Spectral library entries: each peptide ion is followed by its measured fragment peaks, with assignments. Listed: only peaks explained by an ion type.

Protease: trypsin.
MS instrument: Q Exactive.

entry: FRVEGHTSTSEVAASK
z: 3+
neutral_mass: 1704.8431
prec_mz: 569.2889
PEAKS
ion 129.103: 0.29 y1-H2O
ion 130.086: 0.15 y1-NH3
ion 147.113: 0.21 y1
ion 234.145: 0.18 y2
ion 305.182: 0.11 y3
ion 376.219: 0.15 y4
ion 532.288: 0.12 b4
ion 589.313: 0.34 b5
ion 698.372: 1.00 a6
ion 726.372: 0.55 b6
ion 792.411: 0.11 y8
ion 809.405: 0.13 b7-H2O
ion 827.415: 0.21 b7
ion 879.446: 0.17 y9
ion 896.440: 0.14 b8-H2O
ion 1084.520: 0.16 b10-H2O
ion 1213.559: 0.66 b11-H2O
ion 1231.573: 0.61 b11
ion 1312.626: 0.18 b12-H2O
ion 1330.639: 0.18 b12
ID confidence: 99%